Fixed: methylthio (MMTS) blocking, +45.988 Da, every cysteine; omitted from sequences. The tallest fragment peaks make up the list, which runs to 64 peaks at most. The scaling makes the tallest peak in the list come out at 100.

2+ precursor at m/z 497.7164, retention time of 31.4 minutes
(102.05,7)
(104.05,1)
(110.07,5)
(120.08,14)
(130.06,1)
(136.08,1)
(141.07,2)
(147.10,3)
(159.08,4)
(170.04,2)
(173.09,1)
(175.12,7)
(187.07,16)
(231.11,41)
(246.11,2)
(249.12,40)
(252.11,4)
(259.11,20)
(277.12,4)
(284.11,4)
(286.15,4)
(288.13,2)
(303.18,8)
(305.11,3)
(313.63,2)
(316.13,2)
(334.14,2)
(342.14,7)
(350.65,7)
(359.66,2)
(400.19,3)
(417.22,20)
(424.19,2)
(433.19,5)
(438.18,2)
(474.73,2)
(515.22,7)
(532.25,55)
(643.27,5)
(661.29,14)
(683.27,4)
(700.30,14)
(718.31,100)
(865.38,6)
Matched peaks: 175.12 = y1, 303.18 = y2, 417.22 = y3, 532.25 = y4, 661.29 = y5, 718.31 = y6, 359.66 = y6(2+), 865.38 = y7, 433.19 = y7(2+), 277.12 = b2, 334.14 = b3, 286.15 = y2-NH3, 400.19 = y3-NH3, 515.22 = y4-NH3, 643.27 = y5-H2O, 700.30 = y6-H2O, 350.65 = y6-H2O(2+), 424.19 = y7-H2O(2+), 259.11 = b2-H2O, 316.13 = b3-H2O, 102.05 = a1, 249.12 = a2, 159.08 = GE-CO internal, 187.07 = GE internal, 120.08 = imm. F
Proposed sequence: EFGEDNQR (0.99)
Modifications: none; Chemical formula: C40H59N13O17; Intensity explained: 81%; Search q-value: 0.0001; Protein: Uncharacterized protein (POCTA_138.1.T0030431, A0A8S1RZB4); Position in protein: 4356-4363; Neutral mass: 993.418 Da; Order not fixed by the main ion series: none

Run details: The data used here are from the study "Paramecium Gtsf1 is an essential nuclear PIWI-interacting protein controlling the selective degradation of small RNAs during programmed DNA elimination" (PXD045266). Species: Paramecium triaurelia. Conditions of this sample: strain: 51; material: whole cells; time: about 1.5 h before onset of autogamy; extract: anti-FLAG immunoprecipitation. Proteolysis: trypsin. Instrument: LTQ Orbitrap Elite.